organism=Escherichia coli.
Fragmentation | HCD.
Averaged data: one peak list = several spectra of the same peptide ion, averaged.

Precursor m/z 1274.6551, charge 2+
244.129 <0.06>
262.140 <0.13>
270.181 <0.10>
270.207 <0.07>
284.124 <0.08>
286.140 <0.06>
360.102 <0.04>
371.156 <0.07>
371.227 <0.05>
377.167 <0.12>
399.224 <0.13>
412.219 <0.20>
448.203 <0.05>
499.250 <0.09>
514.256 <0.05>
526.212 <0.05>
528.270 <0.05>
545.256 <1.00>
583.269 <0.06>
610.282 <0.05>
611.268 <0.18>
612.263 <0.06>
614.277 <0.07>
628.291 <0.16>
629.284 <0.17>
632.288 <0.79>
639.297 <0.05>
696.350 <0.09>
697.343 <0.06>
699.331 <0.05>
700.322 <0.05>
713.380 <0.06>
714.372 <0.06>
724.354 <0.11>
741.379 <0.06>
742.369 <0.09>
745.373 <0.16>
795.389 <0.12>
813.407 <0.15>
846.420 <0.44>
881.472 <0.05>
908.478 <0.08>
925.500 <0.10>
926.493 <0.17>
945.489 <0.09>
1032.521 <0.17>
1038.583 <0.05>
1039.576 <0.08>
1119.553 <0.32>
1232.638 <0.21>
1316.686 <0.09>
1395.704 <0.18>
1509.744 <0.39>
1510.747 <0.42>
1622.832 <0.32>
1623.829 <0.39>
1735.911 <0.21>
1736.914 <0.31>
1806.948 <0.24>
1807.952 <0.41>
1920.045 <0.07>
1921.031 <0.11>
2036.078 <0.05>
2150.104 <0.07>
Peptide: LGVEN[Deamidated]DIALLNYLSSVTLSPADKD (0.99)
Formula: C112H182N26O41
Cleavages seen: 20 of 23
Protein: Transcriptional regulatory protein RcsB (rcsB, P0DMC7)
Residues whose order the peaks leave open: L1-V3, K23-D24
Annotation:
- 244.129: y2-H2O
- 262.140: y2
- 270.181: b3
- 284.124: internal-PAD
- 286.140: internal-GVE
- 360.102: internal-EN[Deamidated]D
- 371.156: internal-SPAD
- 371.227: a4
- 377.167: y3
- 399.224: b4
- 412.219: internal-PADK
- 448.203: y4
- 514.256: b5
- 545.256: y5
- 611.268: b6-H2O
- 612.263: b6-H2O M+1
- 614.277: y6-H2O
- 629.284: b6
- 632.288: y6
- 714.372: a7
- 724.354: b7-H2O
- 742.369: b7
- 745.373: y7
- 795.389: b8-H2O
- 813.407: b8
- 846.420: y8
- 908.478: b9-H2O
- 945.489: y9
- 1032.521: y10
- 1039.576: b10
- 1119.553: y11
- 1232.638: y12
- 1316.686: b12
- 1395.704: y13
- 1509.744: y14
- 1510.747: y14 M+1
- 1622.832: y15
- 1623.829: y15 M+1
- 1735.911: y16
- 1736.914: y16 M+1
- 1806.948: y17
- 1807.952: y17 M+1
- 1920.045: y18
- 1921.031: y18 M+1
- 2150.104: y20